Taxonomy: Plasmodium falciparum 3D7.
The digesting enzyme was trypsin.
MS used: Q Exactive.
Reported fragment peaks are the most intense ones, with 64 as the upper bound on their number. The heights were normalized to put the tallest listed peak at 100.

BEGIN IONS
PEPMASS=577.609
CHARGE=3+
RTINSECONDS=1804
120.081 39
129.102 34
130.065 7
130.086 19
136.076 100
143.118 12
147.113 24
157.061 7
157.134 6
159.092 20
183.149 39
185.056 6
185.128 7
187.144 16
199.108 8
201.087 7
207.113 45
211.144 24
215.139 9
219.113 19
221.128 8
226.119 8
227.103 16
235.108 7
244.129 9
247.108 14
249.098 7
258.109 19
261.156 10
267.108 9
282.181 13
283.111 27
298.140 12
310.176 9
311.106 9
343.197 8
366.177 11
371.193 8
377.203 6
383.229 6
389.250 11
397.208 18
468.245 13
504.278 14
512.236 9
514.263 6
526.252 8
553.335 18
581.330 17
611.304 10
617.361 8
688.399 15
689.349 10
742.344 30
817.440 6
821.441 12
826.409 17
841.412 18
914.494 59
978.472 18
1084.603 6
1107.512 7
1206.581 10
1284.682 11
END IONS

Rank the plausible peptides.
1) M(+15.99)YTIVEHVMVDSYK | 0.99

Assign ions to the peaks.
129.102,y1-H2O
130.086,y1-NH3
136.076,Y immonium
147.113,y1
199.108,y3^2
247.108,b2-CH4SO
283.111,a2
310.176,y2
311.106,b2
366.177,internal VEH
397.208,y3
512.236,y4
611.304,y5
689.349,b6-CH4SO
742.344,y6
826.409,b7-CH4SO
841.412,y7
978.472,y8
1107.512,y9
1206.581,y10

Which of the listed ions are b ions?
b2.

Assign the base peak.
Peak at m/z 136.076, assigned Y immonium: the immonium ion of tyrosine.

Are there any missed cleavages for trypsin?
Zero.

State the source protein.
60S ribosomal protein L31 (PF3D7_0503800, Q8I463), residues 97 to 110.